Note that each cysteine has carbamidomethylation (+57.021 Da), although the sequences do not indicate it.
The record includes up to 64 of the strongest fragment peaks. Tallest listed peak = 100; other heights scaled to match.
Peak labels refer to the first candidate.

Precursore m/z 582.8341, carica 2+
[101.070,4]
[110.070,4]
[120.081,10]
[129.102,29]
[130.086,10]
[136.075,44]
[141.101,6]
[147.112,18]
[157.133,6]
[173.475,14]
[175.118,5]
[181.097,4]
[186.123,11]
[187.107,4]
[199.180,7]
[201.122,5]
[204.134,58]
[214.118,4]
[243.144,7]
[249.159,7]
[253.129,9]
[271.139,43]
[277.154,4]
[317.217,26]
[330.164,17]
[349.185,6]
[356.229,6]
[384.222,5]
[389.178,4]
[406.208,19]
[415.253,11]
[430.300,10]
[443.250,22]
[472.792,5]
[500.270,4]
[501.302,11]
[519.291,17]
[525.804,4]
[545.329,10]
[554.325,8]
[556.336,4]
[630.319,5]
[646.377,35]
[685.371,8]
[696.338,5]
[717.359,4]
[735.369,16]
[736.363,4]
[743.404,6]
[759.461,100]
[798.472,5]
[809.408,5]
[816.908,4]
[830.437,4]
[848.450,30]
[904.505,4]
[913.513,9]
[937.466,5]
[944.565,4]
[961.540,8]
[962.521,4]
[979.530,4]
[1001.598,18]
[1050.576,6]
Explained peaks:
m/z 147.112: y1 +K
m/z 204.134: y2 +G
m/z 317.217: y3 +I
m/z 430.300: y4 +I
m/z 545.329: y5 +D
m/z 646.377: y6 +T
m/z 759.461: y7 +I
m/z 1001.598: y8 +K(gg)
m/z 501.302: y8²⁺
m/z 406.208: b2 +YK(gg)
m/z 519.291: b3 +I
m/z 735.369: b5 +TD
m/z 848.450: b6 +I
m/z 961.540: b7 +I
m/z 129.102: y1-H2O
m/z 130.086: y1-NH3
m/z 186.123: y2-H2O
m/z 187.107: y2-NH3
m/z 389.178: b2-NH3
m/z 717.359: b5-H2O
m/z 830.437: b6-H2O
m/z 330.164: internal-ITD
m/z 356.229: internal-K(gg)I
m/z 443.250: internal-ITDI
m/z 136.075: imm Y
Assignment: YK(gg)ITDIIGK (confidence 99%)
Bonds covered: 8 of 8; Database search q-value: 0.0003; Source protein: Acetyl-CoA carboxylase 1 (Acaca, Q5SWU9); Protein's organism: Mus musculus; Order taken from the database: none

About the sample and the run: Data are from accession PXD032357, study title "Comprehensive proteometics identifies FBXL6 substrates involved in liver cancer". The origin of the sample is Mus musculus. Conditions of this sample: material: liver tissue; health: tumour-adjacent tissue. Peptides were produced with trypsin as the protease. Spectra were recorded on Orbitrap Fusion using HCD fragmentation.